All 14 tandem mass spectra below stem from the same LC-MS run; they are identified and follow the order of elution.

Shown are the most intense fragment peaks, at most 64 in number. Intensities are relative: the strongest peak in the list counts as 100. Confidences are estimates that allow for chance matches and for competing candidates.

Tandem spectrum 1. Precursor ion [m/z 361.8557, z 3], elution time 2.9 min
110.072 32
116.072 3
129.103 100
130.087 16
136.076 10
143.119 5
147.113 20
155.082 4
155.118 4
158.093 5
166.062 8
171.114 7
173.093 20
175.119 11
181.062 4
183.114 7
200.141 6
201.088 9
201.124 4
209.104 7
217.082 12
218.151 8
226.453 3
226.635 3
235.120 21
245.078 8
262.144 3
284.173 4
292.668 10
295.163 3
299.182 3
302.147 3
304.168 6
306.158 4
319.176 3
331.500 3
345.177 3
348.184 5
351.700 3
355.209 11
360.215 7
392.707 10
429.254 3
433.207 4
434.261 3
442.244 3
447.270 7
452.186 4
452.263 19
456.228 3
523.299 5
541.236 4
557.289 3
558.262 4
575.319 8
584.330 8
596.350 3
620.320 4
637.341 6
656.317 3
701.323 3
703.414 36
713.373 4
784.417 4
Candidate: AEVAEHSGRK 99%
Calculated mass: 1082.5469 Da
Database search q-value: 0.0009
Residues whose order the peaks leave open: A1-E2, S7-R9
Peaks accounted for:
  110.072 Imm-H
  129.103 y1-H2O
  130.087 y1-NH3
  147.113 y1
  173.093 a2
  201.088 b2
  262.144 y7+++
  292.668 y5++
  295.163 y8+++
  348.184 y6-H2O++
  392.707 y7++
  442.244 y8++
  447.270 y4
  584.330 y5
  713.373 y6
  784.417 y7
Probable co-eluting peptide: AKDENAPHAK [z=3] - b2 200.141, y2 218.151, y3 355.209, y4 452.263, y5 523.299, y6 637.341

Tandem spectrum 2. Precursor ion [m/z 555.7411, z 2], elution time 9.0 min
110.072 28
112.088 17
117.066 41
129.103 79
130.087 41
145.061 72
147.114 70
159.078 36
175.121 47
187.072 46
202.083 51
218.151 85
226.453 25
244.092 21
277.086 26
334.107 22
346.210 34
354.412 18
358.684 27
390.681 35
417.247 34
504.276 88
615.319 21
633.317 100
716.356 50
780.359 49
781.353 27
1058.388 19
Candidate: SGGEM[+15.9949]ESAQAK 99%
Calculated mass: 1109.4659 Da
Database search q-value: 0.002
Residues whose order the peaks leave open: S1-G2
Peaks accounted for:
  117.066 a2
  129.103 y1-H2O
  130.087 y1-NH3
  145.061 b2
  147.114 y1
  159.078 internal SA
  187.072 internal GE
  202.083 b3
  218.151 y2
  244.092 internal GGE
  277.086 internal EM[+15.9949]
  334.107 internal GEM[+15.9949]
  346.210 y3
  358.684 y7-CH4SO++
  390.681 y7++
  417.247 y4
  504.276 y5
  615.319 y6-H2O
  633.317 y6
  716.356 y7-CH4SO
  780.359 y7

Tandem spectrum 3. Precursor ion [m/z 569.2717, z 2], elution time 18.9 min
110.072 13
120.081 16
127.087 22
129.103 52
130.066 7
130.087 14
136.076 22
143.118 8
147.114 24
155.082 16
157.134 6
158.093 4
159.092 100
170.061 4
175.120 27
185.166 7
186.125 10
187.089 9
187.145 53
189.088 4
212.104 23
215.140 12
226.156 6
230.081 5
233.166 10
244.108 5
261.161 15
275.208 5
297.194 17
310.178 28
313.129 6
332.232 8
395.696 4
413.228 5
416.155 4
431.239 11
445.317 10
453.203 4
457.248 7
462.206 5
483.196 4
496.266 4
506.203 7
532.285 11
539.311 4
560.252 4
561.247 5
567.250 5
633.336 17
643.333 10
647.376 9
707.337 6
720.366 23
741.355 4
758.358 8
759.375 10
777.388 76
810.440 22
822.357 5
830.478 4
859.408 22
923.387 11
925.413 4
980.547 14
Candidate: TLTDFM[+15.9949]HTR 99%
Calculated mass: 1136.5284 Da
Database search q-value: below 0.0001
Residues whose order the peaks leave open: T1-L2, H7-T8
Peaks accounted for:
  110.072 Imm-H
  120.081 Imm-F
  158.093 y1-NH3
  175.120 y1
  187.145 a2
  215.140 b2
  413.228 y3
  453.203 y7-H2O++
  462.206 y7++
  496.266 y4-CH4SO
  560.252 y4
  643.333 y5-CH4SO
  707.337 y5
  758.358 y6-CH4SO
  822.357 y6
  859.408 y7-CH4SO
  923.387 y7

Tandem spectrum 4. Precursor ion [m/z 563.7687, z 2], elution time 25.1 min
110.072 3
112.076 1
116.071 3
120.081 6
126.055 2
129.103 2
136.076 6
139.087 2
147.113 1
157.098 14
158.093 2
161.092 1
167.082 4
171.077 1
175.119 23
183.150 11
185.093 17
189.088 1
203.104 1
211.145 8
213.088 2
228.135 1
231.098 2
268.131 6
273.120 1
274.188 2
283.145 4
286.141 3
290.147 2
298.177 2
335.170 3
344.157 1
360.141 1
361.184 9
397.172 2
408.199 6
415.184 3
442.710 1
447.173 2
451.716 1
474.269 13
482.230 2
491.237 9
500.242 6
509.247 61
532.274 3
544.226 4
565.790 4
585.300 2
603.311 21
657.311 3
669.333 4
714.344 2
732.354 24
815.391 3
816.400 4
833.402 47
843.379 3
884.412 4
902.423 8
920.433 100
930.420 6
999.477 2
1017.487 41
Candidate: FYFHEEVR 90%
Calculated mass: 1125.5243 Da
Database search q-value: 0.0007
Residues whose order the peaks leave open: F1-Y2
Peaks accounted for:
  110.072 Imm-H
  120.081 Imm-F
  136.076 Imm-Y
  158.093 y1-NH3
  175.119 y1
  274.188 y2
  283.145 a2
  335.170 y5++
  532.274 y4
  669.333 y5
  816.400 y6

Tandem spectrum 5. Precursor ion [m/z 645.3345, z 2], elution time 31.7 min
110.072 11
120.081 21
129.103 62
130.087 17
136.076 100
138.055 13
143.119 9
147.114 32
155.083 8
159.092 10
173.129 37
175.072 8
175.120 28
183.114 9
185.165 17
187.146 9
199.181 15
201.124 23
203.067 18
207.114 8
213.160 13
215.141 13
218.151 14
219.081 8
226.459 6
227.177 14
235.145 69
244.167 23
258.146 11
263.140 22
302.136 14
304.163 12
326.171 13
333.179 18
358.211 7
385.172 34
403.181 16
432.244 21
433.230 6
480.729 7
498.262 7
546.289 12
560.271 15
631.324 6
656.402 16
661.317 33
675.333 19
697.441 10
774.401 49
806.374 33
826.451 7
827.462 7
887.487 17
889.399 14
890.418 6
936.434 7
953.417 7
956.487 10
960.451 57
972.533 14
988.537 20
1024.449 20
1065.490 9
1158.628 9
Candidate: SDVTILTSDNPK 99%
Calculated mass: 1288.6511 Da
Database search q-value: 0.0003
Residues whose order the peaks leave open: S1-D2, S8-D9
Peaks accounted for:
  129.103 y1-H2O
  130.087 y1-NH3
  147.114 y1
  175.072 a2
  203.067 b2
  244.167 y2
  302.136 b3
  358.211 y3
  385.172 b4-H2O
  403.181 b4
  498.262 b5-H2O
  560.271 y5
  661.317 y6
  774.401 y7
  887.487 y8
  988.537 y9
Probable co-eluting peptide: YVAM[+15.9949]MELEER [z=2] - y1 175.120, b2 263.140, y2 304.163, y4 546.289, y5 675.333, y6 806.374, y8 1024.449

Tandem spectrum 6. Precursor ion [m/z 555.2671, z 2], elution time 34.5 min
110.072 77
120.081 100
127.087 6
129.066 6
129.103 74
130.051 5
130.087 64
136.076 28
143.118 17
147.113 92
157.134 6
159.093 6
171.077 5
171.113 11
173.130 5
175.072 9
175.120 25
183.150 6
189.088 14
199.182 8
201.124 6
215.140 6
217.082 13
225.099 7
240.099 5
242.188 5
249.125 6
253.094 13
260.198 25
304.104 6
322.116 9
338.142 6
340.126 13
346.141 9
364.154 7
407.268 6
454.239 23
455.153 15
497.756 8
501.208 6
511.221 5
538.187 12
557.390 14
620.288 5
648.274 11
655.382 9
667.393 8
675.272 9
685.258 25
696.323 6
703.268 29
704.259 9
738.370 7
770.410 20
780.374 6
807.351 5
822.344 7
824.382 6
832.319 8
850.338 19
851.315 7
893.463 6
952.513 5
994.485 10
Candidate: DSHDTFFLK 99%
Calculated mass: 1108.5189 Da
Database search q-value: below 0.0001
Residues whose order the peaks leave open: T5-F6
Peaks accounted for:
  110.072 Imm-H
  120.081 Imm-F
  129.103 y1-H2O
  130.087 y1-NH3
  147.113 y1
  175.072 a2
  189.088 internal DT-CO
  217.082 internal DT
  225.099 internal SH
  242.188 y2-H2O
  249.125 internal TF
  253.094 internal HD
  260.198 y2
  322.116 b3-H2O
  340.126 b3
  346.141 internal DTF-H2O
  364.154 internal DTF
  407.268 y3
  454.239 y7++
  455.153 b4
  497.756 y8++
  501.208 internal HDTF
  511.221 internal DTFF
  538.187 b5-H2O
  655.382 y5
  675.272 a6
  685.258 b6-H2O
  703.268 b6
  770.410 y6
  822.344 a7
  832.319 b7-H2O
  850.338 b7

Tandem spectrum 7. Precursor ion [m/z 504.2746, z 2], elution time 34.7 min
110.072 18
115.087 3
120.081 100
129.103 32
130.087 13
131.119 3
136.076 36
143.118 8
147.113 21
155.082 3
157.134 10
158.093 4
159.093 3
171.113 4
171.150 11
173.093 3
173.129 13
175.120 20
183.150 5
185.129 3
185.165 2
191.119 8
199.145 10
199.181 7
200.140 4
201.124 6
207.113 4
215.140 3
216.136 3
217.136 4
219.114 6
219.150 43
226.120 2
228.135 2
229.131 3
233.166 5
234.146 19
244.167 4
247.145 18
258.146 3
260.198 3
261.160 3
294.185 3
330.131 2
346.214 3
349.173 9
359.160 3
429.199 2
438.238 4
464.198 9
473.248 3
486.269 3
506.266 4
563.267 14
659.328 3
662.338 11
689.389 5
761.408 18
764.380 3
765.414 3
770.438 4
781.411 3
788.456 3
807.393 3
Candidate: FVVVVDDSK 99%
Calculated mass: 1006.5335 Da
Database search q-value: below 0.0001
Residues whose order the peaks leave open: F1-V2
Peaks accounted for:
  120.081 Imm-F
  129.103 y1-H2O
  130.087 y1-NH3
  147.113 y1
  171.150 internal VV-CO
  199.145 internal VV
  216.136 y2-H2O
  219.150 a2
  229.131 b2-H2O
  234.146 y2
  247.145 b2
  330.131 internal VDD
  346.214 b3
  349.173 y3
  429.199 internal VVDD
  464.198 y4
  563.267 y5
  662.338 y6
  761.408 y7

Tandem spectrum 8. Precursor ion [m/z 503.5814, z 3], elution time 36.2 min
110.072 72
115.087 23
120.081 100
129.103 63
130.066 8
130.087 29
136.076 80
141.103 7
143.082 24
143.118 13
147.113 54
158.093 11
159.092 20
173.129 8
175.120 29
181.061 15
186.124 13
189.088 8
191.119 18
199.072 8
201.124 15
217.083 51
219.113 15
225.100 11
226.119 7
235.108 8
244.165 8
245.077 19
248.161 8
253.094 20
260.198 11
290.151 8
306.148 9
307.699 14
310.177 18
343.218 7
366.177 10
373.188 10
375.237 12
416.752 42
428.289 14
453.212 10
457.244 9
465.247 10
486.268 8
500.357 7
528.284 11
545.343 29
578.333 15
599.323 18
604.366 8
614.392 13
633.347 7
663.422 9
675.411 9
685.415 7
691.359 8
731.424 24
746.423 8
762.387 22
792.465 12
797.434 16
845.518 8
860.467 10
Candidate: SHDILHDPWFNK 90%
Calculated mass: 1507.7208 Da
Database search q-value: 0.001
Residues whose order the peaks leave open: S1-H2, D3-I4, L5-D7, P8-N11
Peaks accounted for:
  110.072 Imm-H
  120.081 Imm-F
  129.103 y1-H2O
  130.087 y1-NH3
  147.113 y1
  159.092 Imm-W
  225.100 b2
  453.212 b4
  691.359 y5
Probable co-eluting peptide: HDLVLPALK [z=2] - b2 253.094, y2 260.198, b3 366.177, y4 428.289, b4 465.247, b5 578.333, b7 746.423

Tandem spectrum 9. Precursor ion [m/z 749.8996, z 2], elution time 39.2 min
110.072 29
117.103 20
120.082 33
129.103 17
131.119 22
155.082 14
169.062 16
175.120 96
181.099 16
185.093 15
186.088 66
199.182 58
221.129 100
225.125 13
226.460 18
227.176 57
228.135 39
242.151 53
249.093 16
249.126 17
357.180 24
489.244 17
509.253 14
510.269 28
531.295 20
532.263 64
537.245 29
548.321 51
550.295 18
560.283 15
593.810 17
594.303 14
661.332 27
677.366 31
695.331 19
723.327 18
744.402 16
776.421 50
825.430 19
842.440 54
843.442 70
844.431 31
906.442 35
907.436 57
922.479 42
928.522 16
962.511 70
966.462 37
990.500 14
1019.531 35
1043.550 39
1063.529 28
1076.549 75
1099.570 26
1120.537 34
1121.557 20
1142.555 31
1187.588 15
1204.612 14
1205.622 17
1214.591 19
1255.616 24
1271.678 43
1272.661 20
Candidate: VQEVDALQQAELR 90%
Calculated mass: 1497.7787 Da
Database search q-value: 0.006
Residues whose order the peaks leave open: V1-Q2, A6-L7, Q8-L12
Peaks accounted for:
  175.120 y1
  228.135 b2
  357.180 b3
  744.402 y6
  928.522 y8
  1043.550 y9

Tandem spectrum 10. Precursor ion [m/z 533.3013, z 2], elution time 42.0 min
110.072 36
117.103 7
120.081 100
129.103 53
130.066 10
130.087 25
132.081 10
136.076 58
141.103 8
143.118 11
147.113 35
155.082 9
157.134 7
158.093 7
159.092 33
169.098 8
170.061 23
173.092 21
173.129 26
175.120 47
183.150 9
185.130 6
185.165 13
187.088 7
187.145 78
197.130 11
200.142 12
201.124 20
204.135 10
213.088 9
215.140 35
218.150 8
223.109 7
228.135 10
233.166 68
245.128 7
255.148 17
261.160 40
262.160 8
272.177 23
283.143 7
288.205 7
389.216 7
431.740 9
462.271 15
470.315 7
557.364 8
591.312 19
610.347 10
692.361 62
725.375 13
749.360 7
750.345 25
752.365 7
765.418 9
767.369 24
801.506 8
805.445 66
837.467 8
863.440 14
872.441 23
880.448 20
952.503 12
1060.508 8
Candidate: LFITESISR 99%
Calculated mass: 1064.5866 Da
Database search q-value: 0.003
Residues whose order the peaks leave open: L1-F2, S6-S8
Peaks accounted for:
  120.081 Imm-F
  158.093 y1-NH3
  175.120 y1
  233.166 a2
  245.128 y2-NH3
  261.160 b2
  462.271 y4
  591.312 y5
  692.361 y6
  805.445 y7

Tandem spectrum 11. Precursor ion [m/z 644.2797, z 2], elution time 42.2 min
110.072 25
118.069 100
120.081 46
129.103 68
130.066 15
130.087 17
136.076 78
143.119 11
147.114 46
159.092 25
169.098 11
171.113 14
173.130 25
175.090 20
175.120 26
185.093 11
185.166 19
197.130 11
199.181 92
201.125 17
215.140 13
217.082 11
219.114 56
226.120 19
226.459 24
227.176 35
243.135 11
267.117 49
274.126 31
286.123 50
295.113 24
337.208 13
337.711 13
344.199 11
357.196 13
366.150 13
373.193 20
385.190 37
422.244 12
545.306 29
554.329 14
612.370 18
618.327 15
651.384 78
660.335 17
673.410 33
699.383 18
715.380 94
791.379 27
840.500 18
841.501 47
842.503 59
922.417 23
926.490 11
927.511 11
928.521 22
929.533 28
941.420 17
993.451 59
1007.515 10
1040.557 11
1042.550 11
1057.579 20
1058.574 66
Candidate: YMAMMDLQER 99%
Calculated mass: 1286.5458 Da
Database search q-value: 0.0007
Residues whose order the peaks leave open: Y1-M2, L7-E9
Peaks accounted for:
  136.076 Imm-Y
  175.120 y1
  267.117 a2
  295.113 b2
  366.150 b3
  545.306 y4
  660.335 y5
  791.379 y6
  922.417 y7
  993.451 y8

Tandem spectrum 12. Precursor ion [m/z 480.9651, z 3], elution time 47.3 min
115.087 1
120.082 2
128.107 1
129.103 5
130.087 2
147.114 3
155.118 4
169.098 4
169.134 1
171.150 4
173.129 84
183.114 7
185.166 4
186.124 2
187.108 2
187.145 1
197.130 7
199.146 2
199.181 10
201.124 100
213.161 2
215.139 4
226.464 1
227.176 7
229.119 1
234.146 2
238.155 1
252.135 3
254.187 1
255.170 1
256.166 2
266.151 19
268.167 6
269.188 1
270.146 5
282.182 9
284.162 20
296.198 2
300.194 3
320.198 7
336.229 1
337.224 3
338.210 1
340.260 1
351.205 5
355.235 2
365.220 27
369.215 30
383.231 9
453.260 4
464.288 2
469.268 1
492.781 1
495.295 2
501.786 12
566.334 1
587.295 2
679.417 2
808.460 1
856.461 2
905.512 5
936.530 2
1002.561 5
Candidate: LLIVPPELAYGKK 90%
Calculated mass: 1439.8752 Da
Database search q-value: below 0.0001
Residues whose order the peaks leave open: Y10-K12
Peaks accounted for:
  129.103 y1-H2O
  130.087 y1-NH3
  147.114 y1
  199.181 a2
  227.176 b2
  340.260 b3
  453.260 y8++
  492.781 y9-H2O++
  495.295 y4
  501.786 y9++
  566.334 y5
  679.417 y6
  808.460 y7
  905.512 y8
  1002.561 y9

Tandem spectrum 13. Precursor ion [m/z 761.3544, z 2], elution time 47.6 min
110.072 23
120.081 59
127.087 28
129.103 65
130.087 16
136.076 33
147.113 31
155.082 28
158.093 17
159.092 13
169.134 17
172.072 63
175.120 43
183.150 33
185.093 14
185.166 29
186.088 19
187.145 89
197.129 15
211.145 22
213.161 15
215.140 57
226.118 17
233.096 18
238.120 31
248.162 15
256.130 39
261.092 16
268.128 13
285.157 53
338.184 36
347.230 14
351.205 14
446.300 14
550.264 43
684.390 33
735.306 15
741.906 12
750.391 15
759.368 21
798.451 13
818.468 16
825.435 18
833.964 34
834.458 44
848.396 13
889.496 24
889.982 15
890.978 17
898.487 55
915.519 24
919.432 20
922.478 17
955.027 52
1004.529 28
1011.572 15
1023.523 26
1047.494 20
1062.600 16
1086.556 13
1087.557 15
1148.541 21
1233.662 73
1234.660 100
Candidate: EMLTGAALMDEANR 90%
Calculated mass: 1520.6963 Da
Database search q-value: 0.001
Residues whose order the peaks leave open: E1-M2, G5-A6, M9-N13
Peaks accounted for:
  158.093 y1-NH3
  175.120 y1
  233.096 a2
  261.092 b2
  735.306 y6
  848.396 y7
  919.432 y8
  1047.494 y10
  1148.541 y11

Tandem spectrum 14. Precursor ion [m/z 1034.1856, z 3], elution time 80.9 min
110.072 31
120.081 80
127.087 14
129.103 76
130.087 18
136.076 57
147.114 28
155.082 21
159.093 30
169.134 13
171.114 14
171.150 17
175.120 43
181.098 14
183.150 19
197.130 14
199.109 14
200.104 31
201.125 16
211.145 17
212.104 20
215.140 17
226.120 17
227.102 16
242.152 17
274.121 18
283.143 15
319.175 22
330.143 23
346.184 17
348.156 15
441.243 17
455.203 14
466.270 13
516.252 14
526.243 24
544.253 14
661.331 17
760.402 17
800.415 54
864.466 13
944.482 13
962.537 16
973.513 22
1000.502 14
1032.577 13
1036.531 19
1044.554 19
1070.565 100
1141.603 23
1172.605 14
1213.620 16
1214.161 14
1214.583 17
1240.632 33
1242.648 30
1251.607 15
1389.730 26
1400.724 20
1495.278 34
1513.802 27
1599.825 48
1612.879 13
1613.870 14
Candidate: AAGASWIQFDEPTLVLDLEAHQLEAFTK 90%
Calculated mass: 3099.5553 Da
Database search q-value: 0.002
Residues whose order the peaks leave open: A1-G3, A4-W6, I7-L14, V15-E19, H21-E24, A25-T27
Peaks accounted for:
  110.072 Imm-H
  120.081 Imm-F
  129.103 y1-H2O
  130.087 y1-NH3
  147.114 y1
  159.093 Imm-W
  200.104 b3
  346.184 y6-NH3++
  348.156 internal EAF
  466.270 y4
  526.243 b6-H2O
  544.253 b6
  973.513 y8
  1044.554 y9
  1213.620 y21-H2O++
  1613.870 y14

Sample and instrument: The peptides result from digestion with trypsin. Fragmentation was carried out by HCD.